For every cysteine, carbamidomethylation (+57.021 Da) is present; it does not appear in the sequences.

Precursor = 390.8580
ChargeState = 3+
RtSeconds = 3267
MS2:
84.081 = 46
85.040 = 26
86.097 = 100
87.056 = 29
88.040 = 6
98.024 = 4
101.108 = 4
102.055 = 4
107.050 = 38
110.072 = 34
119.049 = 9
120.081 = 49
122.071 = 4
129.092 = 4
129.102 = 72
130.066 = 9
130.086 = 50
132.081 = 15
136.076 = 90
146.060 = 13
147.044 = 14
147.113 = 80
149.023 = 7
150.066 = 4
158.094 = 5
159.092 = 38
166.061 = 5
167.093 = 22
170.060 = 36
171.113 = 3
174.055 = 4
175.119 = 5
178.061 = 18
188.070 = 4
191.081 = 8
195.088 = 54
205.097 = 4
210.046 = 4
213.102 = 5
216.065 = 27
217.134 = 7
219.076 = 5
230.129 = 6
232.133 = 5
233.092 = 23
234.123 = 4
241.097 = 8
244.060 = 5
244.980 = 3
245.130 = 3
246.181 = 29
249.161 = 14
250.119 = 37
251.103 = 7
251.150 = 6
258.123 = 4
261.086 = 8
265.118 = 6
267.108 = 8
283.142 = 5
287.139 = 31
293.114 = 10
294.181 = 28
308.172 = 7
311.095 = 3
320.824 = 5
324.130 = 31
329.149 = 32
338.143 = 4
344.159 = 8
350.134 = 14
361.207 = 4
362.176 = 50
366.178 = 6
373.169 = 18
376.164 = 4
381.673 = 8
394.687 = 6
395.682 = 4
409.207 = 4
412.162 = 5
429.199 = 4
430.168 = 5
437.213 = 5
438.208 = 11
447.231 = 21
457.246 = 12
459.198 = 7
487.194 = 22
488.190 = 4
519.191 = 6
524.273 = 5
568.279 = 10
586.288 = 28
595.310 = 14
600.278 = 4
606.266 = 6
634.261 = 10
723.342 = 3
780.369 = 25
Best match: NYIGHEYFK
Match probability: 0.99
PTMs: none | Chemical formula: C56H75N13O15 | Mass error: +1.4 ppm | Source protein: NADH dehydrogenase [ubiquinone] 1 alpha subcomplex subunit 10, mitochondrial (nuo-4, Q21233) | Organism: Caenorhabditis elegans | Residues the ladder does not order: N1-Y2
Assignments:
| m/z | ion |
|---|---|
| 147.113 | y1 |
| 294.181 | y2 |
| 457.246 | y3 |
| 586.288 | y4 |
| 723.342 | y5 |
| 362.176 | y5++ |
| 780.369 | y6 |
| 447.231 | y7++ |
| 129.102 | y1-H2O |
| 130.086 | y1-NH3 |
| 568.279 | y4-H2O |
| 261.086 | b2-NH3 |
| 87.056 | a1 |
| 250.119 | a2 |
| 167.093 | GH-CO internal |
| 171.113 | IG internal |
| 195.088 | GH internal |
| 265.118 | EY-CO internal |
| 267.108 | HE internal |
| 293.114 | EY internal |
| 308.172 | IGH internal |
| 324.130 | GHE internal |
| 437.213 | IGHE internal |
| 487.194 | GHEY internal |
| 84.081 | K-NH3 immonium |
| 86.097 | L/I immonium |
| 101.108 | K immonium |
| 102.055 | E immonium |
| 110.072 | H immonium |
| 120.081 | F immonium |
| 136.076 | Y immonium |

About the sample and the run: Species listed for the study: Caenorhabditis elegans and Homo sapiens. Enzymatic digestion was performed using trypsin. Instrument used: Q Exactive HF. Fragmentation used: HCD.